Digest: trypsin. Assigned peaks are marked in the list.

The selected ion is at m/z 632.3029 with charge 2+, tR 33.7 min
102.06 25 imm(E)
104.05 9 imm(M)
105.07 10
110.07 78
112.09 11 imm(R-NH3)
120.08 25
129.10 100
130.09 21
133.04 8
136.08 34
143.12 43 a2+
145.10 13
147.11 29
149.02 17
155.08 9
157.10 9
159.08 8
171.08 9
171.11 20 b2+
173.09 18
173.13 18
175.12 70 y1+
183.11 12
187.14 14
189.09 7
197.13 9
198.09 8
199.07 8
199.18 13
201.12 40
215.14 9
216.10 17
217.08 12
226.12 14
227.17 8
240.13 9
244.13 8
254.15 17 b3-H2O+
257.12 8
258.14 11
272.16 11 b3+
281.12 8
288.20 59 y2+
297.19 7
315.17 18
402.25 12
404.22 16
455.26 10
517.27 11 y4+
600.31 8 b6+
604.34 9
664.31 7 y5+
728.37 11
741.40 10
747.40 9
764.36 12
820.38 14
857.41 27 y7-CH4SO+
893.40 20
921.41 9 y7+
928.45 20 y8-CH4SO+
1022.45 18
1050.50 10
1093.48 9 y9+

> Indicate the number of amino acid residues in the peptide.
Length: 11 residues.

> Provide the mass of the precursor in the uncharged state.
1262.591 Da, which is the difference m/z − 1.00728 multiplied by 2.

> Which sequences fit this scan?
1. GLTAEQM[+15.9949]NDLR, 0.99

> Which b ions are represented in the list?
b2, b3 and b6.

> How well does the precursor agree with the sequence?
Calculated m/z 632.3035 implies an error of -1.0 ppm.